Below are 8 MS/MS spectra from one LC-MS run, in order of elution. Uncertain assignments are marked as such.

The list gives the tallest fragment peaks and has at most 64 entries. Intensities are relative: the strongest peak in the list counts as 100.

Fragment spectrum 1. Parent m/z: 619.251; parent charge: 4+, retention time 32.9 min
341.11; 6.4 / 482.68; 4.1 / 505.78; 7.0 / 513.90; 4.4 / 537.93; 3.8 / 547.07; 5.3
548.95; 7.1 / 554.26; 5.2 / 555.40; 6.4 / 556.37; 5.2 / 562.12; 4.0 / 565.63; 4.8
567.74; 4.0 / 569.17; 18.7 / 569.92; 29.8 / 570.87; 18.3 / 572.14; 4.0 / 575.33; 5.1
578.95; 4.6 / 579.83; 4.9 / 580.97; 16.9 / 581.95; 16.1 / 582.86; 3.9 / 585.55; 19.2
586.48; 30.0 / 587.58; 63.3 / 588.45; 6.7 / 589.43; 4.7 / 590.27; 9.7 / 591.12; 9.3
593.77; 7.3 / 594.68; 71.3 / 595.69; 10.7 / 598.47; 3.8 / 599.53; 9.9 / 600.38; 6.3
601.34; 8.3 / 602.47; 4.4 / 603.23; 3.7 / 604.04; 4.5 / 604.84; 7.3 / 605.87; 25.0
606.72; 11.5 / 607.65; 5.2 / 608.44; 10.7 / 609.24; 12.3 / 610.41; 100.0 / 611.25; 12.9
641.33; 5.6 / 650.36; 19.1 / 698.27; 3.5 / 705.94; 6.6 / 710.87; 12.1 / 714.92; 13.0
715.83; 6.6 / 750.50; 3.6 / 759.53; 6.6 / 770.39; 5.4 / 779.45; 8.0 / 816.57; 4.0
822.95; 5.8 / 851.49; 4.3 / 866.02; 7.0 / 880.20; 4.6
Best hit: EKAEEEGGSEEEGSDRS[+79.9663]PQESK (tentative) or EKAEEEGGSEEEGSDRSPQES[+79.9663]K (doubtful) or EKAEEEGGSEEEGS[+79.9663]DRSPQESK (doubtful)
Positional isomers that this scan does not fully resolve.
Source protein: Neurofilament medium polypeptide (Nefm, P08553)
Protein positions: 707-728
Protein's organism: Mus musculus
Precursor neutral mass: 2472.975 Da
Peak assignments, assuming the first:
569.17  b5-18
594.68  precursor-98(4+)
601.34  y11-98(2+)
650.36  y11(2+)
714.92  y12(2+)

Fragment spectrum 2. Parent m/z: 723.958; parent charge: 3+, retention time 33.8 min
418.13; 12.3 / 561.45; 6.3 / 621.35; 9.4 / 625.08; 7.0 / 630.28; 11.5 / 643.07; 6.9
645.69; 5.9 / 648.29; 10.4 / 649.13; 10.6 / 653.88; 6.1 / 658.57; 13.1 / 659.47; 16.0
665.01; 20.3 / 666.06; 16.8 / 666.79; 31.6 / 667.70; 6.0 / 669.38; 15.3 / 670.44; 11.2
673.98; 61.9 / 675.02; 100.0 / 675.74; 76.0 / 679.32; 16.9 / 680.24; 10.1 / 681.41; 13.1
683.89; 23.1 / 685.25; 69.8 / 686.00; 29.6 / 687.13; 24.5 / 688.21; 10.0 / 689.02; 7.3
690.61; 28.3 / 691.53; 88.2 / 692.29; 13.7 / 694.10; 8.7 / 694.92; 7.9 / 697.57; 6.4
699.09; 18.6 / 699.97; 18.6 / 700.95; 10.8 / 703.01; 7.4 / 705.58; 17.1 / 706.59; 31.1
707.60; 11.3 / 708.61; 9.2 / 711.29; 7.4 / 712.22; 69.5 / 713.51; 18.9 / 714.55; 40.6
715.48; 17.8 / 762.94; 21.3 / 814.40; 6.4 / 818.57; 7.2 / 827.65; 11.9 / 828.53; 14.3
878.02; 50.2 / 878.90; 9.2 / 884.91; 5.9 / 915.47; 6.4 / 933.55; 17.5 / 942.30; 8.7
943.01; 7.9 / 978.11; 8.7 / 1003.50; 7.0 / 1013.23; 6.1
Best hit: AGSAETESAAKAT[+79.9663]TDNS[+79.9663]PSSK (tentative) or AGSAETES[+79.9663]AAKATTDNS[+79.9663]PSSK (doubtful) or AGSAETESAAKATT[+79.9663]DNS[+79.9663]PSSK (doubtful) or AGSAET[+79.9663]ESAAKATTDNS[+79.9663]PSSK (doubtful)
Positional isomers that this scan does not fully resolve.
Source protein: Neuromodulin (Gap43, P06837)
Protein positions: 126-146
Protein's organism: Mus musculus
Precursor neutral mass: 2168.852 Da
Peak assignments, assuming the first:
418.13  y4
648.29  y11(2+)
683.89  y12(2+)
691.53  precursor-98(3+)
699.09  y6
762.94  y14(2+)
814.40  y7
827.65  y15(2+) or b17-98(2+)
878.02  y16(2+)
915.47  y8
942.30  y17(2+)
978.11  y18(2+)
1003.50  b11

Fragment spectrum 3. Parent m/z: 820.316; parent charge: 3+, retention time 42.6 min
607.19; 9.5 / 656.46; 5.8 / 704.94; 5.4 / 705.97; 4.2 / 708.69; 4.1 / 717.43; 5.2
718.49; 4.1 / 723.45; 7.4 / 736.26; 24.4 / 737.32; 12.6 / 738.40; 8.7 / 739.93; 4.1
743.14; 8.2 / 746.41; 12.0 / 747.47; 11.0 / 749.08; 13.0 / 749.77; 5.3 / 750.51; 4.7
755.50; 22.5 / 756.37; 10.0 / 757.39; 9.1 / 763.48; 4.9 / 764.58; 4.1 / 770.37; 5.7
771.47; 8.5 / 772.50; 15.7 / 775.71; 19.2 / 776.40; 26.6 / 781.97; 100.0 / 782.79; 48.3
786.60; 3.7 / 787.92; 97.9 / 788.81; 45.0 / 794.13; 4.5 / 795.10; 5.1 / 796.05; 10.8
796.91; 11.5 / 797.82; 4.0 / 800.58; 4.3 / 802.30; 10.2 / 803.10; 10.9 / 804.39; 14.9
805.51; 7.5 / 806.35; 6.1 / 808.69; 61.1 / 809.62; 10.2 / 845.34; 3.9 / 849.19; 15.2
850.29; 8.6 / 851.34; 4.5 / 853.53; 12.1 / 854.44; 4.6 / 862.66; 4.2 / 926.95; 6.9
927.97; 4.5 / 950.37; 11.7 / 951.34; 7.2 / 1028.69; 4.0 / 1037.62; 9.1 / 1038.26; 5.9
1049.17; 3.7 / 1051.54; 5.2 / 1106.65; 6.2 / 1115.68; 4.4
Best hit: NDGVKES[+79.9663]SES[+79.9663]TNTTIEDEDTK (doubtful) or NDGVKES[+79.9663]SEST[+79.9663]NTTIEDEDTK (doubtful) or NDGVKES[+79.9663]S[+79.9663]ESTNTTIEDEDTK (doubtful) or NDGVKESS[+79.9663]ES[+79.9663]TNTTIEDEDTK (doubtful)
Positional isomers that this scan does not fully resolve.
Precursor neutral mass: 2457.926 Da
Peak assignments, assuming the first:
607.19  y5
717.43  y12(2+)
736.26  y6
737.32  y6 iso1
746.41  b13-18(2+)
755.50  b13(2+)
776.40  y14-98(2+) or y20-18(3+)
781.97  y13(2+)
787.92  precursor-98(3+)
796.91  b14-18(2+)
849.19  y7
850.29  y7 iso1
950.37  y8
951.34  y8 iso1
1037.62  y17(2+)
1051.54  y9

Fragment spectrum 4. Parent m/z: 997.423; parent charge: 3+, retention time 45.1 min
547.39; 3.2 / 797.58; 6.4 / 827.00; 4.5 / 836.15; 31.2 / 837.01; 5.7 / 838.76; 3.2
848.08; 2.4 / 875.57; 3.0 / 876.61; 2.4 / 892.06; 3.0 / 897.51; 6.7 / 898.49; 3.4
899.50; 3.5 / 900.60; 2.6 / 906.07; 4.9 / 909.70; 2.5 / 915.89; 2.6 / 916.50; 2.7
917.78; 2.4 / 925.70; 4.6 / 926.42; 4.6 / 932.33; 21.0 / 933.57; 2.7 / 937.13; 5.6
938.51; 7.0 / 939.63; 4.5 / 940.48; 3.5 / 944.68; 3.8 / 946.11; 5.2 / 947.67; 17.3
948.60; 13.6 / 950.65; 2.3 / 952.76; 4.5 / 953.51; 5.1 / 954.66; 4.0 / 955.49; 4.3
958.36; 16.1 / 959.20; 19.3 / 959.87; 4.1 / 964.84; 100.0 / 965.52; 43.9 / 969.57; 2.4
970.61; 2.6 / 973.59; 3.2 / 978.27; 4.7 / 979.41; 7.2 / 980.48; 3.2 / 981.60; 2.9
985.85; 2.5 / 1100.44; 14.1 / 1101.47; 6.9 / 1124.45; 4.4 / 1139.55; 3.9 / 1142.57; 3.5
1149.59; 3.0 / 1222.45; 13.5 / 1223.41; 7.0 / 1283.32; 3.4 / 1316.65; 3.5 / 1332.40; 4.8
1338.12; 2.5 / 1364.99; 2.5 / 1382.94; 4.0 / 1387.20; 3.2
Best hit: KAEGAGT[+79.9663]EEEGT[+79.9663]PKESEPQAAADATEVK (leaning) or KAEGAGT[+79.9663]EEEGTPKES[+79.9663]EPQAAADATEVK (doubtful)
Positional isomers that this scan does not fully resolve.
Source protein: Brain acid soluble protein 1 (Basp1, Q91XV3)
Protein positions: 25-52
Protein's organism: Mus musculus
Precursor neutral mass: 2989.247 Da
Peak assignments, assuming the first:
547.39  y5
836.15  y16(2+)
875.57  y9
906.07  y18-98(2+)
926.42  y17(2+)
964.84  precursor-98(3+)
970.61  y19-98(2+)
1100.44  y11
1101.47  y11 iso1
1222.45  b12-98 or b23(2+)
1316.65  y13

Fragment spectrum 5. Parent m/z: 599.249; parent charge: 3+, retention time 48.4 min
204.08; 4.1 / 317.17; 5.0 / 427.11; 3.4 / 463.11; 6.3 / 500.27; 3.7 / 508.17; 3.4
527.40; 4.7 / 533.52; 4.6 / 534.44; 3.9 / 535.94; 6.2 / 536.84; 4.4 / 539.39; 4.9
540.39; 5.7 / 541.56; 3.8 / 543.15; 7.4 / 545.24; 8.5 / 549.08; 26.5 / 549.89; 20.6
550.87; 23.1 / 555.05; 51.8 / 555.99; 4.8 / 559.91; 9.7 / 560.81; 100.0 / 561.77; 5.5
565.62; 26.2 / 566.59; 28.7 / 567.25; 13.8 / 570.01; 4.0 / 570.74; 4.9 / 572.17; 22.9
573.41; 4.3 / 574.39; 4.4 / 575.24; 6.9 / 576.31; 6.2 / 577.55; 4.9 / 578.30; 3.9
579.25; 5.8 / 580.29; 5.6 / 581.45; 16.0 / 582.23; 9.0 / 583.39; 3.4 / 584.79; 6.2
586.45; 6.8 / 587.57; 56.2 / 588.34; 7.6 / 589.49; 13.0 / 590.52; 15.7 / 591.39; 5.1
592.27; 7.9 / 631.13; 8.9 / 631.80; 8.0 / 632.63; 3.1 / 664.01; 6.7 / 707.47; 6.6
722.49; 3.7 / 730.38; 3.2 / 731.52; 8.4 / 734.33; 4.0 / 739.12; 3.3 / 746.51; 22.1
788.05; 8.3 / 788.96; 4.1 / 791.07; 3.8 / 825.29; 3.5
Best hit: QSS[+79.9663]SSRDDNM[+15.9949]FQIGK (tentative) or QS[+79.9663]SSSRDDNM[+15.9949]FQIGK (doubtful) or QSSS[+79.9663]SRDDNM[+15.9949]FQIGK (doubtful)
Positional isomers that this scan does not fully resolve.
Source protein: Activated RNA polymerase II transcriptional coactivator p15 (Sub1, P11031)
Protein positions: 54-68
Protein's organism: Mus musculus
Precursor neutral mass: 1794.725 Da
Peak assignments, assuming the first:
204.08  y2
317.17  y3
566.59  precursor-98(3+)
592.27  y5
664.01  y11(2+)
707.47  y12(2+)
730.38  b7-98
731.52  b12-18(2+)
788.05  b13-18(2+)

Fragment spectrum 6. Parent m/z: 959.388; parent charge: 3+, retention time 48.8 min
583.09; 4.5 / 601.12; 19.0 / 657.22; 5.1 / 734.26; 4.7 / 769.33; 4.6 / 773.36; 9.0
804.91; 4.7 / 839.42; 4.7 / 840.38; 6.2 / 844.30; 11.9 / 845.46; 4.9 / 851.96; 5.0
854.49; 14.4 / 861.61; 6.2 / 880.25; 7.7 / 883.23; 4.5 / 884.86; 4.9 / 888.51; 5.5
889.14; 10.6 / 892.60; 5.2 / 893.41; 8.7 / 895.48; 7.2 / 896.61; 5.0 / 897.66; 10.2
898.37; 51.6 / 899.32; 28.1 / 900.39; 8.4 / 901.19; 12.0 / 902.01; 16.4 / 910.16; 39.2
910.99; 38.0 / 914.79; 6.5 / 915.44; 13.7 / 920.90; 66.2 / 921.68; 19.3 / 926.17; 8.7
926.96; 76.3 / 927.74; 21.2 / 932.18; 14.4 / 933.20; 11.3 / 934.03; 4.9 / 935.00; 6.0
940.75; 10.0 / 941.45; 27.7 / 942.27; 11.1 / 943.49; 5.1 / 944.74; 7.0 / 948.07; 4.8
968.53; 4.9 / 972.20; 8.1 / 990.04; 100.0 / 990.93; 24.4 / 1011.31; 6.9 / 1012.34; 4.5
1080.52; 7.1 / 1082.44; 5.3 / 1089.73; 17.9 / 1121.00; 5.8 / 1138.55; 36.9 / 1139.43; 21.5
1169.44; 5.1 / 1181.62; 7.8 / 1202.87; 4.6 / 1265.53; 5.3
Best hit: EAAEAEPAEPSSPAAEAEGAS[+79.9663]ASSTSS[+79.9663]PK (doubtful) or EAAEAEPAEPSSPAAEAEGAS[+79.9663]ASSTS[+79.9663]SPK (doubtful) or EAAEAEPAEPSSPAAEAEGAS[+79.9663]ASS[+79.9663]TSSPK (doubtful) or EAAEAEPAEPSSPAAEAEGASAS[+79.9663]STSS[+79.9663]PK (doubtful)
Positional isomers that this scan does not fully resolve.
Precursor neutral mass: 2875.142 Da
Peak assignments, assuming the first:
601.12  b6
773.36  y7
844.30  y8
845.46  y8 iso1
854.49  y17(2+)
892.60  y19-98(2+)
897.66  y18(2+) or b19(2+)
926.96  precursor-98(3+)
941.45  y19(2+)
990.04  y20(2+)
1011.31  y9
1012.34  y9 iso1
1089.73  y23-98(2+) or y22(2+)
1138.55  y23(2+)
1169.44  b12
1202.87  y24(2+)

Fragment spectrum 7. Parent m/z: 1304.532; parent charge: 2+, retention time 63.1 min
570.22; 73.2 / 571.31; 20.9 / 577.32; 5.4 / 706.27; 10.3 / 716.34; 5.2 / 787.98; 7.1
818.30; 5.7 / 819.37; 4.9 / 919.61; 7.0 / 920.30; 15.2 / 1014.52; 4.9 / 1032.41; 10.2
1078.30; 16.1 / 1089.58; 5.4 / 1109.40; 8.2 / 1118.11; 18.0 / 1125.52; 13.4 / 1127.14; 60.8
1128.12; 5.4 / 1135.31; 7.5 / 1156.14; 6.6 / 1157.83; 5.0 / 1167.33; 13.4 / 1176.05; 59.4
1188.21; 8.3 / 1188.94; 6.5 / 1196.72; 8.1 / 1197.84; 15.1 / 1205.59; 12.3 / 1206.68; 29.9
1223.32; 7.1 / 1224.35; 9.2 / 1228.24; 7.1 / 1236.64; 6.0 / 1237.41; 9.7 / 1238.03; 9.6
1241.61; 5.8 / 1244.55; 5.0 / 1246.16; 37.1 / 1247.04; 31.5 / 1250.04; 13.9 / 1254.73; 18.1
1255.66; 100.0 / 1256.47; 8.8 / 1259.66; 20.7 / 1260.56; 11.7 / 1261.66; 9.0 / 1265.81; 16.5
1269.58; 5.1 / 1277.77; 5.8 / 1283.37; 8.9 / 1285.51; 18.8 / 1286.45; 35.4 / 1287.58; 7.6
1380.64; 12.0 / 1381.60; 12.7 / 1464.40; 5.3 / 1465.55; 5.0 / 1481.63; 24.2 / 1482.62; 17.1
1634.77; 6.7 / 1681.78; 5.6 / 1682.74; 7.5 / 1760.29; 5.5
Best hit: GSLPPAALES[+79.9663]SDS[+79.9663]TNTTIEDEDAK (doubtful) or GSLPPAALES[+79.9663]S[+79.9663]DSTNTTIEDEDAK (doubtful) or GSLPPAALESS[+79.9663]DS[+79.9663]TNTTIEDEDAK (doubtful) or GSLPPAALESSDS[+79.9663]T[+79.9663]NTTIEDEDAK (doubtful)
Positional isomers that this scan does not fully resolve.
Precursor neutral mass: 2607.049 Da
Peak assignments, assuming the first:
577.32  y5
706.27  y6
818.30  b9-18
920.30  y8
1127.14  y21-98(2+)
1135.31  y10
1176.05  y21(2+)
1205.59  b12
1236.64  y11
1255.66  precursor-98(2+)

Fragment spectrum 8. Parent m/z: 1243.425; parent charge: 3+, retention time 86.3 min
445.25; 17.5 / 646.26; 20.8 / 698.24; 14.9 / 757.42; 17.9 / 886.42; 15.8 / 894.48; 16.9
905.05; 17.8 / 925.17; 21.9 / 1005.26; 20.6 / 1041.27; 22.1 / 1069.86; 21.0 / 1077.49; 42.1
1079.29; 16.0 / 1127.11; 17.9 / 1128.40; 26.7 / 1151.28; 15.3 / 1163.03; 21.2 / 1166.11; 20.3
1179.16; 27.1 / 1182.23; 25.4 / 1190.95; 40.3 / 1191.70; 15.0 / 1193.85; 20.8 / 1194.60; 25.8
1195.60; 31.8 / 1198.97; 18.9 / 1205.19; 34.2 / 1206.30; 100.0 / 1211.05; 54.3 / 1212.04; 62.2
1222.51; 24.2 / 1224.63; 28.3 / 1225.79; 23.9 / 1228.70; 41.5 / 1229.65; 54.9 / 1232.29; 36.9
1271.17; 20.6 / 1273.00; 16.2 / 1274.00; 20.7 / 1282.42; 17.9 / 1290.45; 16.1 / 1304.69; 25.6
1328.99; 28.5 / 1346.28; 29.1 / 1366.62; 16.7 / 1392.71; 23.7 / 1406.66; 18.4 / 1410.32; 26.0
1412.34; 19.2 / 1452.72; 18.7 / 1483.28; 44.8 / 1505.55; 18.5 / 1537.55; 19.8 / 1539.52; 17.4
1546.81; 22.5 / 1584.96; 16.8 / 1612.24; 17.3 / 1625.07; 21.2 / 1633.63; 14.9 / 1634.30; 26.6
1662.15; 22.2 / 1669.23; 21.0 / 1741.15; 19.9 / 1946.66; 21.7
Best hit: VYS[+79.9663]LPDGTFS[+79.9663]SEEDEEDEEEEEEEEEEEET (doubtful) or VYS[+79.9663]LPDGTFSS[+79.9663]EEDEEDEEEEEEEEEEEET (doubtful) or VYSLPDGTFS[+79.9663]S[+79.9663]EEDEEDEEEEEEEEEEEET (doubtful) or VYSLPDGT[+79.9663]FS[+79.9663]SEEDEEDEEEEEEEEEEEET (doubtful)
Positional isomers that this scan does not fully resolve.
Precursor neutral mass: 3727.253 Da
Peak assignments, assuming the first:
445.25  b4-98
894.48  y7
1005.26  y8-18
1211.05  precursor-98(3+)
1224.63  b20(2+)
1304.69  b22-98(2+)
1410.32  y11
1539.52  y12

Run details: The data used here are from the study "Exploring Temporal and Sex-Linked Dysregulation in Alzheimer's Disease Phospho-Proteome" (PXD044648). The biological source of the sample is Mus musculus. Global hippocampal phosphoproteome profiling of the 5XFAD familial Alzheimer's disease mouse model versus wild-type mice across three ages (three, six and nine months) with equal numbers of males and females. These runs belong to the nine-month time point. Experimental condition: material: hippocampus; time: 9 months of age; extract: TiO2-enriched phosphopeptides. Proteolysis was carried out with trypsin. Acquired on LTQ Orbitrap Elite with CID. Low-resolution MS/MS; allow 0.5 m/z on fragment masses.